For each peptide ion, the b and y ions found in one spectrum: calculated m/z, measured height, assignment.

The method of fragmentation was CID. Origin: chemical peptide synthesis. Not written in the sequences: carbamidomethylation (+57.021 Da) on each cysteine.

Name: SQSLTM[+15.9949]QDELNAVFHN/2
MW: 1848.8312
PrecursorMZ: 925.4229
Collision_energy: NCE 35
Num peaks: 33
270.120 3 y2
303.130 2 b3
416.214 1 b4
417.188 20 y3
472.235 1 y8 2+
516.257 17 y4
517.262 4 b5
587.294 18 y5
593.778 1 y10 2+
664.297 5 b6
667.296 2 y11 2+
701.337 32 y6
717.820 10 y12 2+
774.362 10 y13 2+
792.356 6 b7
814.421 19 y7
817.878 45 y14 2+
859.396 21 b15 2+
881.907 5 y15 2+
907.383 100 b8
943.463 13 y8
1036.425 7 b9
1058.490 25 y9
1149.509 10 b10
1186.549 20 y10
1263.552 11 b11
1333.584 27 y11
1334.589 22 b12
1433.658 18 b13
1434.632 34 y12
1547.716 7 y13
1580.726 6 b14
1634.748 7 y14

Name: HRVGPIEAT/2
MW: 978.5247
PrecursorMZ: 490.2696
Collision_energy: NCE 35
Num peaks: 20
191.103 1 y2
225.632 1 b4 2+
274.159 1 b5 2+
294.167 8 b2
320.145 1 y3
330.701 8 b6 2+
393.236 2 b3
395.222 48 b7 2+
421.740 5 y8 2+
430.741 100 b8 2+
433.229 1 y4
450.257 4 b4
530.282 1 y5
547.310 1 b5
587.304 1 y6
660.394 11 b6
686.372 4 y7
789.437 8 b7
842.473 1 y8
860.474 3 b8

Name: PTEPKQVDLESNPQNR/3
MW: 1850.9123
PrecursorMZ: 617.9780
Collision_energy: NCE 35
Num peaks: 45
175.119 1 y1
199.108 3 b2
209.114 1 y3 2+
257.640 9 y4 2+
277.153 1 b5 2+
289.162 4 y2
314.662 2 y5 2+
328.150 10 b3
341.182 1 b6 2+
358.178 4 y6 2+
390.716 3 b7 2+
417.220 4 y3
422.699 2 y7 2+
425.203 4 b4
448.230 16 b8 2+
479.241 3 y8 2+
504.772 14 b9 2+
514.273 100 y4
536.755 1 y9 2+
553.298 3 b5
569.293 41 b10 2+
586.289 2 y10 2+
612.809 1 b11 2+
628.316 19 y5
669.830 45 b12 2+
681.357 6 b6
714.365 1 y12 2+
715.348 44 y6
718.357 1 b13 2+
762.892 21 y13 2+
780.425 4 b7
782.386 4 b14 2+
827.413 14 y14 2+
839.408 3 b15 2+
844.391 15 y7
877.937 7 y15 2+
895.452 8 b8
957.475 5 y8
1008.536 5 b9
1072.502 2 y9
1137.579 4 b10
1171.570 1 y10
1224.611 2 b11
1338.654 2 b12
1435.706 1 b13

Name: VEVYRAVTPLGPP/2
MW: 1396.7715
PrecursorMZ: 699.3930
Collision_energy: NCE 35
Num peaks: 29
213.123 9 y2
229.118 1 b2
270.145 9 y3
328.187 1 b3
383.229 2 y4
409.232 1 b7 2+
454.272 1 y9 2+
480.282 89 y5
491.250 2 b4
508.282 1 b9 2+
535.803 1 y10 2+
581.329 90 y6
585.338 7 y11 2+
593.335 4 b11 2+
641.861 44 b12 2+
647.351 6 b5
680.398 3 y7
718.388 4 b6
751.435 6 y8
817.457 92 b7
907.536 2 y9
918.504 100 b8
1015.557 1 b9
1070.599 3 y10
1128.641 18 b10
1169.668 2 y11
1185.663 34 b11
1282.715 1 b12
1298.710 1 y12

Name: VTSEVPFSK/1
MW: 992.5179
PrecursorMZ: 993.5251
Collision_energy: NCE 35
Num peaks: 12
288.155 1 b3
381.213 4 y3
417.198 3 b4
478.266 100 y4
516.266 3 b5
577.334 17 y5
613.319 1 b6
706.377 3 y6
760.388 2 b7
793.409 8 y7
847.420 4 b8
894.457 2 y8

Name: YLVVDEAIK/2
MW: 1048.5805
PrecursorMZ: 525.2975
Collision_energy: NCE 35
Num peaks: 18
230.642 1 y4 2+
260.197 1 y2
277.155 44 b2
288.155 1 y5 2+
331.234 3 y3
376.223 16 b3
387.224 2 y7 2+
443.766 1 y8 2+
460.277 2 y4
475.292 5 b4
575.304 11 y5
590.318 1 b5
674.372 42 y6
719.361 1 b6
773.440 100 y7
790.398 1 b7
886.524 3 y8
903.482 4 b8

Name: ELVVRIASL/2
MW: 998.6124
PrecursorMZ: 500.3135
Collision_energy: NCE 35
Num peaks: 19
219.134 2 y2
243.134 45 b2
299.190 1 b5 2+
342.202 27 b3
355.732 1 b6 2+
379.250 9 y7 2+
391.250 2 b7 2+
403.255 22 y4
434.766 1 b8 2+
435.792 44 y8 2+
441.271 10 b4
559.356 100 y5
597.372 7 b5
658.425 53 y6
710.456 5 b6
757.493 31 y7
781.493 38 b7
868.525 3 b8
870.577 9 y8